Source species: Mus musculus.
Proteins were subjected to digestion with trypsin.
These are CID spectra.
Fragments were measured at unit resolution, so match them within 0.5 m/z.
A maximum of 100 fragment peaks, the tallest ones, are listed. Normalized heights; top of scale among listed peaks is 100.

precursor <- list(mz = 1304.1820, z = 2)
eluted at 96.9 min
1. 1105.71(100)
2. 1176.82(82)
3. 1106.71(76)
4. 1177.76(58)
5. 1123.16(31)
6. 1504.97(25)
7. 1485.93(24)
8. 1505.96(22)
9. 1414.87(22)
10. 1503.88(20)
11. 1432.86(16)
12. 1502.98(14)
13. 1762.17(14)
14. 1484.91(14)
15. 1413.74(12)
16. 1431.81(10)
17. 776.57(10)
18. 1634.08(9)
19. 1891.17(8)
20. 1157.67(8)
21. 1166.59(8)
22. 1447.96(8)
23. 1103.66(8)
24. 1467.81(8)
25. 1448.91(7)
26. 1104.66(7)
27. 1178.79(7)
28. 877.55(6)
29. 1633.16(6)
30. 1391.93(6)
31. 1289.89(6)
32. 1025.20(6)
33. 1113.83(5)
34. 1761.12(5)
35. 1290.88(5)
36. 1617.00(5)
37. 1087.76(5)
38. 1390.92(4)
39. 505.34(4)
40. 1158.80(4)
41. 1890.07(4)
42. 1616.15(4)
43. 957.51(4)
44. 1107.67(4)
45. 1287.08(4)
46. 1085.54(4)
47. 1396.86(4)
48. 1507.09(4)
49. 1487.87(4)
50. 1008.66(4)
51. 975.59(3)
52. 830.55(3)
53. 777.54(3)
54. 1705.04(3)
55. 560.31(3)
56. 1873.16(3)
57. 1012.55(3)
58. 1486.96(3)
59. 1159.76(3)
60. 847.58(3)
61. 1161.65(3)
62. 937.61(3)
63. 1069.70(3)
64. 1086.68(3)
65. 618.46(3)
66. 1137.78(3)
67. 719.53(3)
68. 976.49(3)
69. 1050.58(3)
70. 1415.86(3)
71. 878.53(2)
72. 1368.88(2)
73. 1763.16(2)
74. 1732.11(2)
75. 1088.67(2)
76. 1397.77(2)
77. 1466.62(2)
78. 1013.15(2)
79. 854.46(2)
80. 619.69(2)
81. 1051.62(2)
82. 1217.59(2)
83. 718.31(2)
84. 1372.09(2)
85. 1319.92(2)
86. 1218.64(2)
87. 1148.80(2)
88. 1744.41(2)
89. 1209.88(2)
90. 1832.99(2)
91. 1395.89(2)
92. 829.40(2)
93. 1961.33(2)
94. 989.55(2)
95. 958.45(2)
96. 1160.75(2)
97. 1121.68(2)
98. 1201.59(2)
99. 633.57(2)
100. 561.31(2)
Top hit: YLSPVSAEGAQGGTIAPMTGTIEK[TMT6plex]
Confidence: 99%
Mods: a TMT 6/10/11-plex tag on K24
Molecular formula: C111[13C]4H188N27[15N]O38S
Calculated monoisotopic mass: 2606.3465 Da
Precursor error: +1.1 ppm
Matched intensity: 70%
Cleavages seen: 17 of 23
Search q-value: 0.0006
Species: Mus musculus
Measured neutral mass: 2606.349 Da
Order not fixed by the main ion series: Y1-L2, S3-V5, S6-A7, G9-A10, E23-K24
Peak assignments: y2 (505.34), b5 (560.31), b5 13C (561.31), y3 (618.46), y4 (719.53), y5 (776.57), y5 13C (777.54), b8-NH3 (830.55), b8 (847.58), y6 (877.55), y6 13C (878.53), b10-H2O (957.51), b10-H2O 13C (958.45), b10 (975.59), b10 13C (976.49), y7 (1008.66), b11-H2O (1085.54), y8-H2O (1087.76), b11 (1103.66), b11 13C (1104.66), y8 (1105.71), y8 13C (1106.71), y22++ (1166.59), y9 (1176.82), y9 13C (1177.76), y10 (1289.89), y10 13C (1290.88), y11 (1390.92), b15-H2O (1413.74), b15-NH3 (1414.87), b15-NH3 13C (1415.86), b15 (1431.81), y12 (1447.96), y12 13C (1448.91), b16-H2O (1484.91), b16-NH3 (1485.93), y13-NH3 (1487.87), b16 (1502.98), y13 (1504.97), y13 13C (1505.96), y16 (1761.12), y17-NH3 (1873.16), y17 (1890.07)